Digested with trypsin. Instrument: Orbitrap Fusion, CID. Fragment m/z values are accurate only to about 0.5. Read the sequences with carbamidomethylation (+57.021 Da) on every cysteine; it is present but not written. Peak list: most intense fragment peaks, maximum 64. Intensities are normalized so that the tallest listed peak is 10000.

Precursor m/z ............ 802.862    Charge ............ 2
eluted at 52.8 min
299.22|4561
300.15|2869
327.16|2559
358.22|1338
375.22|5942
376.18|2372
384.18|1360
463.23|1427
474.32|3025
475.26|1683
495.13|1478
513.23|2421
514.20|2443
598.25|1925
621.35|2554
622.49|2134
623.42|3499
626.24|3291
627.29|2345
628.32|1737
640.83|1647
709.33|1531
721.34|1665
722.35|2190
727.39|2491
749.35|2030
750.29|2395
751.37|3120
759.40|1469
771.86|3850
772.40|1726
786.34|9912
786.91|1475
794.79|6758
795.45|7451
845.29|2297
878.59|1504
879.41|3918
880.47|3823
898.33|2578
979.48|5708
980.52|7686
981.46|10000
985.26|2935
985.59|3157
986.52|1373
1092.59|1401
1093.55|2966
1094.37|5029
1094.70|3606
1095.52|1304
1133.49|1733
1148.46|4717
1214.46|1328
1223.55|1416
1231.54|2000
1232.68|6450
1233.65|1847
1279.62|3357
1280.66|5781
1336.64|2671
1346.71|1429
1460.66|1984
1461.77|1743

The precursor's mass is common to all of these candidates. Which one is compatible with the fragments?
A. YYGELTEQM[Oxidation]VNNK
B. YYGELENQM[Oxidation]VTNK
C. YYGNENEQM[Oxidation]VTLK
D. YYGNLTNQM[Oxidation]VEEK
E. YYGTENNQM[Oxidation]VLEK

(A)

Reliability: 99%
Annotation: 299.22 = a2 | 327.16 = b2 | 358.22 = y3-NH3 | 375.22 = y3 | 384.18 = b3 | 474.32 = y4 | 495.13 = b4-H2O | 513.23 = b4 | 598.25 = a5 | 621.35 = y5 | 626.24 = b5 | 709.33 = b6-H2O | 721.34 = y12^2+ | 727.39 = b6 | 749.35 = y6 | 794.79 = precursor-NH3^2+ | 878.59 = y7 | 979.48 = y8 | 1092.59 = y9